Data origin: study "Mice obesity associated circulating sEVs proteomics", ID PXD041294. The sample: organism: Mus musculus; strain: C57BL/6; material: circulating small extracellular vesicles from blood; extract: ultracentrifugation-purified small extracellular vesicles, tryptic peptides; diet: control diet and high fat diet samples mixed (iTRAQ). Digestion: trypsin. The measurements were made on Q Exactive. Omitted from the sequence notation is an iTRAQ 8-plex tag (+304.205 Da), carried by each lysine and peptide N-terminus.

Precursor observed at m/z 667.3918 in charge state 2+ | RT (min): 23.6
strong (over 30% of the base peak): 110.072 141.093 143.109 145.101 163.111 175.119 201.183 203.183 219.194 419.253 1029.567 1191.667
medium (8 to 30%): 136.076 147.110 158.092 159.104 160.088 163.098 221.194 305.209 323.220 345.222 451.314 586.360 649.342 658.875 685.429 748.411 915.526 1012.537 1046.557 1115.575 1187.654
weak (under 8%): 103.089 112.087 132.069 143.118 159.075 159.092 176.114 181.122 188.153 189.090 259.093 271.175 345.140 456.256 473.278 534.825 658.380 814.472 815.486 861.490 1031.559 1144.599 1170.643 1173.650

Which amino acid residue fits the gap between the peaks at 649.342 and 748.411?
The spacing comes out at 99.069. That corresponds to valine (V), residue mass 99.068.

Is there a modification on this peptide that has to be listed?
No modification to report.

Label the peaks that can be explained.
175.119 = y(1)+, 419.253 = b(1)+, 915.526 = y(8)+, 649.342 = b(3)+, 748.411 = b(4)+, 685.429 = y(6)+, 158.092 = y(1)-NH3+, 658.875 = prec-NH3++, 305.209 = tag ion, 586.360 = y(5)+, 1046.557 = b(7)+, 345.222 = y(3)+, 814.472 = y(7)+, 473.278 = y(4)+, 861.490 = b(5)+, 658.380 = prec-H2O++, 271.175 = y(2)-NH3+, 112.087 = immonium R-NH3, 456.256 = y(4)-NH3+

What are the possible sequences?
  NTEVIQGIR 99%